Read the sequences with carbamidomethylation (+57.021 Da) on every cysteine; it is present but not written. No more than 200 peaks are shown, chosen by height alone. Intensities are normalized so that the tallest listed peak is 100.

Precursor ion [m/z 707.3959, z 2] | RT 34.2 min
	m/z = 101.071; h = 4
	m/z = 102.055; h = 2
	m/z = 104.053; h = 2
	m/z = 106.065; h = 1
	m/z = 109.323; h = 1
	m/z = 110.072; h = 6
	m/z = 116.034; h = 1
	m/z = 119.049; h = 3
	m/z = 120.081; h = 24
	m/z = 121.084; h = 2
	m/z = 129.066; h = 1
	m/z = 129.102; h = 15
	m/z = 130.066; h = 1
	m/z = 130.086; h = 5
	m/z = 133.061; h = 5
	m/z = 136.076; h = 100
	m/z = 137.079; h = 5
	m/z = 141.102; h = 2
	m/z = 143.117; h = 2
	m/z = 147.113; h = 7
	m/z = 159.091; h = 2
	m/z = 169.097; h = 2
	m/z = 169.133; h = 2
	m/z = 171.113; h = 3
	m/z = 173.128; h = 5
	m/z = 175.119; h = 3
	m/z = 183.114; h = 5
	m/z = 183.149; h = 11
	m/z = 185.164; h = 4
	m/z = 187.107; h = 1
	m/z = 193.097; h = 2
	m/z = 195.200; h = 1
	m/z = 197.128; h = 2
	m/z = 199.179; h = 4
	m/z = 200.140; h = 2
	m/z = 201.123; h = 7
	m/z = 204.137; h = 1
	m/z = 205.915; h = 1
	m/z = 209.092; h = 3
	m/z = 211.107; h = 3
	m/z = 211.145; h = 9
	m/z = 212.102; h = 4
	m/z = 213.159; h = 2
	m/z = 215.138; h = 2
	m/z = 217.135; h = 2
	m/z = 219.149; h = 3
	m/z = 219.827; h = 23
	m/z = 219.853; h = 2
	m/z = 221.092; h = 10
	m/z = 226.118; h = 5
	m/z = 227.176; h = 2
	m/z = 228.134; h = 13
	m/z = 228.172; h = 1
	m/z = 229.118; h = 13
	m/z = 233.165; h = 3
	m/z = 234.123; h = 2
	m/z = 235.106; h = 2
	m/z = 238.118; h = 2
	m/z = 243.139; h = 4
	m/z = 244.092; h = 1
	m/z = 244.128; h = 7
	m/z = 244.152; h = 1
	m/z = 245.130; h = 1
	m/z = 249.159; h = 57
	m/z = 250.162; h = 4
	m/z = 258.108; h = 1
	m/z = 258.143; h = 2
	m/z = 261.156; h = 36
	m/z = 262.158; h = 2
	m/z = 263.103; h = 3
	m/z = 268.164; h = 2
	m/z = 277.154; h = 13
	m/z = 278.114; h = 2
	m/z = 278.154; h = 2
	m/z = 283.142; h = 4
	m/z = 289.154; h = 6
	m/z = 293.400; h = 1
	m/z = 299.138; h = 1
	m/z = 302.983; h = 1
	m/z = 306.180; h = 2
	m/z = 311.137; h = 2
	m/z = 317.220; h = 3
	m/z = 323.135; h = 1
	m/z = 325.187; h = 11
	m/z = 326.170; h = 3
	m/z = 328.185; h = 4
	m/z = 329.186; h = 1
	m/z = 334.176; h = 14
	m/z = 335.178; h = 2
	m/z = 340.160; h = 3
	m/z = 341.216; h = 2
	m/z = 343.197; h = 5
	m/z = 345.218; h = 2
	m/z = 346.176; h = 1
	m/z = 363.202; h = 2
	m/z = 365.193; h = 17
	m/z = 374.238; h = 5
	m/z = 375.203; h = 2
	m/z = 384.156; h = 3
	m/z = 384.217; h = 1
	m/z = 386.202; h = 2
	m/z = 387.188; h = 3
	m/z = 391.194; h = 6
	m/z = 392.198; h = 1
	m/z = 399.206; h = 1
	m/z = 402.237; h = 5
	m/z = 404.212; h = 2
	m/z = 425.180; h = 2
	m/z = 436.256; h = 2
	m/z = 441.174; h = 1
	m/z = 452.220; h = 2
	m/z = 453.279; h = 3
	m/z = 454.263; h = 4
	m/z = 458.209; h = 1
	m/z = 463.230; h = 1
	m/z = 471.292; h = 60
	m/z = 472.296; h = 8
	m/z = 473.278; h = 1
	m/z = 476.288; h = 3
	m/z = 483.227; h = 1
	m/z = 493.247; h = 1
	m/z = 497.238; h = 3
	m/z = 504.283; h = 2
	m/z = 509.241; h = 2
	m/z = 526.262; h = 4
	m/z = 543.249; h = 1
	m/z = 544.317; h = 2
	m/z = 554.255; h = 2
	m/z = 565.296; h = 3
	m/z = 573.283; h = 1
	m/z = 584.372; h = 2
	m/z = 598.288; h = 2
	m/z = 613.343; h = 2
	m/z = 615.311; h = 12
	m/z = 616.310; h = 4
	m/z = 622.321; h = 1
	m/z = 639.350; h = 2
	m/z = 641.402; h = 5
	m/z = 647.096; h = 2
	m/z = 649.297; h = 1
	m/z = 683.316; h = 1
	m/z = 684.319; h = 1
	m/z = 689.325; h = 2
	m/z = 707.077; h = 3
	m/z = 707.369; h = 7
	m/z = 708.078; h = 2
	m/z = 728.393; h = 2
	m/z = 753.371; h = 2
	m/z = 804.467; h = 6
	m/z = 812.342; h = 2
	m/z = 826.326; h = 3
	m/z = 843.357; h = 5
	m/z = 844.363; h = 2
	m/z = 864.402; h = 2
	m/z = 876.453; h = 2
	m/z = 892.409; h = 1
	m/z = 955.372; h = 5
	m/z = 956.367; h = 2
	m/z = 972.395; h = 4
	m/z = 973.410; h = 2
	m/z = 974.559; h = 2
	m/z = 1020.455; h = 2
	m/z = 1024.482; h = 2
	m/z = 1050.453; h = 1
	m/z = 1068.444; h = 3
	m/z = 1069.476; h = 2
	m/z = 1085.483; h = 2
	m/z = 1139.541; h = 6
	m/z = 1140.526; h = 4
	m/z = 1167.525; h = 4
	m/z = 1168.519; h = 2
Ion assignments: {"147.113": "y(1)", "261.156": "y(2)", "374.238": "y(3)", "471.292": "y(4)", "584.372": "y(5)", "641.402": "y(6)", "804.467": "y(7)", "974.559": "y(9)", "277.154": "b(2)", "497.238": "b(4)", "129.102": "y(1)-H2O", "130.086": "y(1)-NH3", "244.128": "y(2)-NH3", "453.279": "y(4)-H2O", "454.263": "y(4)-NH3", "249.159": "a(2)", "143.117": "GL-CO internal", "171.113": "GL internal", "183.149": "IP-CO internal", "193.097": "YG-CO internal", "200.140": "IN-CO internal", "211.145": "IP internal", "221.092": "YG internal", "228.134": "IN internal", "268.164": "GIP internal", "325.187": "PIN internal", "334.176": "IYG internal", "136.076": "imm. Y", "137.079": "imm. Y iso1", "245.130": "y(2)-NH3 iso1", "250.162": "a(2) iso1", "262.158": "y(2) iso1", "335.178": "IYG internal iso1", "472.296": "y(4) iso1"}
Best hit: YIYGLYGIPINK [99%]
Formula: C70H104N14O17 | Monoisotopic mass: 1412.7704 Da | Backbone bonds with an ion: 10 of 11 | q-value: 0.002 | From protein: Acyl-CoA synthetase (PF3D7_0619500, C6KT35) | Protein's organism: Plasmodium falciparum | Order not shown by the fragments: Y1-I2

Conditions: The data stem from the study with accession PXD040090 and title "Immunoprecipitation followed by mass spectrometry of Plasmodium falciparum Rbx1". The sample was prepared from Plasmodium falciparum 3D7. Interaction partners of the Plasmodium falciparum RING-box protein Rbx1 were identified by Myc-Trap immunoprecipitation from parasites episomally expressing myc-tagged PfRbx1. Wild type D10 parasites processed the same way served as the control, with three experiments each. The sample: genotype: episomal PfRbx1-myc expression; treatment: Myc-Trap immunoprecipitation; extract: anti-Myc immunoprecipitate eluate. The peptides come from proteins digested with trypsin. Acquired on Q Exactive HF with HCD.